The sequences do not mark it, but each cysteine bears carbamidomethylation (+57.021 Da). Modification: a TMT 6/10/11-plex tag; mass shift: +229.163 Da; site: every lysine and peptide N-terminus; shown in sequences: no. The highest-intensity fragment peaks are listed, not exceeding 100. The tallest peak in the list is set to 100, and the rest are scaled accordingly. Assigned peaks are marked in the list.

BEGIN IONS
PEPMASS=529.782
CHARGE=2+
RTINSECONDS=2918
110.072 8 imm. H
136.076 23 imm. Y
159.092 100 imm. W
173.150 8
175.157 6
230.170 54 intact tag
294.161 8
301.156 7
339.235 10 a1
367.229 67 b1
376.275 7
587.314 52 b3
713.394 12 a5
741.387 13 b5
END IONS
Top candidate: HYGPGWL [85%]
Modifications: only the fixed ones | Molecular formula: C49[13C]4H72N11[15N]O11 | Intensity explained: 90% | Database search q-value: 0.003 | Source protein: Peptidyl-prolyl cis-trans isomerase (ppib, Q6PBW4) | Protein positions: 132-138 | Measured neutral mass: 1057.549 Da

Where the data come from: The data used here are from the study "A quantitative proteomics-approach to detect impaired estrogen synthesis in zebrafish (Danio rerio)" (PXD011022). The sample is from Danio rerio. Conditions of this sample: material: liver; time: 21 days exposure. Digestion: trypsin. The experiment used Q Exactive as its mass spectrometer.